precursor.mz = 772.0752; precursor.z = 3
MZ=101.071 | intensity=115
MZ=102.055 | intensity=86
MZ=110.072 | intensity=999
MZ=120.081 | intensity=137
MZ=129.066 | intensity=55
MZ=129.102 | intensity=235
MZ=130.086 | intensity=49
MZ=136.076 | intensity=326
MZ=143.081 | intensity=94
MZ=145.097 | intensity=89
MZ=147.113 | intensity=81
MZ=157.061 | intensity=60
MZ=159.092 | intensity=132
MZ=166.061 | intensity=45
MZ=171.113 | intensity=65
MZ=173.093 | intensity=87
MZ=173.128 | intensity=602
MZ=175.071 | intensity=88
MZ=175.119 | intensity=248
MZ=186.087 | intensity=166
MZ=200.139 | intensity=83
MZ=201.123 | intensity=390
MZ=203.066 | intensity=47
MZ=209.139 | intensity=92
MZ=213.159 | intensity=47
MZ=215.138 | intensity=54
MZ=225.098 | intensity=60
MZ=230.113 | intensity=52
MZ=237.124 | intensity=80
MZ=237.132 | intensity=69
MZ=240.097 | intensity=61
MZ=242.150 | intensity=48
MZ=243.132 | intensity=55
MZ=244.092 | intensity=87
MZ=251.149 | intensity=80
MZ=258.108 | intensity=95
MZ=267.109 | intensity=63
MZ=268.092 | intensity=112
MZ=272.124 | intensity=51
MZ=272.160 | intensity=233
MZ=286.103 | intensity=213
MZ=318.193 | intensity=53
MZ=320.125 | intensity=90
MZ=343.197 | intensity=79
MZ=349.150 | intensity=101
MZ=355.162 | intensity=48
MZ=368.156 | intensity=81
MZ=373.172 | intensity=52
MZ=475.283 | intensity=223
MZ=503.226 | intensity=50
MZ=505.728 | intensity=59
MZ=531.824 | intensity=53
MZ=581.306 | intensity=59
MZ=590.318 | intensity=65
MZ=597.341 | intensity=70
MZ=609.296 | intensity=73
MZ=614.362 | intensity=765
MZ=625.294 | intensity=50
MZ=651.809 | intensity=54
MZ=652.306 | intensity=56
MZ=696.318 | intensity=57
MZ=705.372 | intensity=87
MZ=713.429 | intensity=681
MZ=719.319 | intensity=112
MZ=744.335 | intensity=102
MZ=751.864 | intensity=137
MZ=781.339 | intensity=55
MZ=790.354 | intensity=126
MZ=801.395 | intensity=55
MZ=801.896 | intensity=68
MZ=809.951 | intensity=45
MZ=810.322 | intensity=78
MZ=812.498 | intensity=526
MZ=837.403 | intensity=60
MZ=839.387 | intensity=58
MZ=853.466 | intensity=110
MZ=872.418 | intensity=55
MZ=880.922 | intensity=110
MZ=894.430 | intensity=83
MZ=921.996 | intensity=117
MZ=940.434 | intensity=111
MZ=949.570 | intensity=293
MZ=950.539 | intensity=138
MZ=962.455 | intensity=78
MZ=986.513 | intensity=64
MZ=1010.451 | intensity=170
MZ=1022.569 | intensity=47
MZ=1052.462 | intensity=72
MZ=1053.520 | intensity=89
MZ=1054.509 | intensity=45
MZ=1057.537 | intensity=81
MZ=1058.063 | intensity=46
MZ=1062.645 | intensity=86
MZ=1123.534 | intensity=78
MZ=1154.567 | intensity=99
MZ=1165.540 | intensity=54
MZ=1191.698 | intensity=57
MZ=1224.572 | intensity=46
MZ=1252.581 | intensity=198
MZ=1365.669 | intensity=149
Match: TVAAEHSAQDLEIHVVPTLQR [very high, 99%]
Chemical formula: C100H164N30O33; Error: -1.7 ppm; Matched intensity: 63%; Protein match: Serine/threonine-protein phosphatase PP2A 65 kDa regulatory subunit (Pp2A-29B, P36179); Position in protein: 116-136; Species: Drosophila melanogaster; Measured neutral mass: 2313.204 Da
Fragment matches: Imm-Q = 101.071; Imm-E = 102.055; Imm-H = 110.072; int. AA = 143.081; int. VA = 171.113; a2 = 173.128; y1 = 175.119; b2 = 201.123; int. HV-28 = 209.139; int. TL = 215.138; int. HS = 225.098; int. HV = 237.132; int. LQ = 242.150; int. LE = 243.132; int. QD = 244.092; int. IH = 251.149; int. EH = 267.109; int. AAE = 272.124; b3 = 272.160; b4 = 343.197; y8(2+) = 475.283; b10(2+) = 505.728; y9(2+) = 531.824; a6 = 581.306; y5-17 = 597.341; b6 = 609.296; y5 = 614.362; b7 = 696.318; y19(3+) = 705.372; y6 = 713.429; b14(2+) = 751.864; b15(2+) = 801.395; b15(2+) M+1 = 801.896; y14(2+) = 809.951; y7 = 812.498; y15(2+) = 853.466; y16(2+) = 921.996; y8 = 949.570; y17(2+) = 986.513; b10 = 1010.451; y19(2+) = 1057.537; y9 = 1062.645; b11 = 1123.534; y10 = 1191.698; b12 = 1252.581; b13 = 1365.669

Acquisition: Material from Drosophila melanogaster was analysed. Peptides were produced with trypsin as the protease. The instrument was Q Exactive, and the fragmentation method was HCD.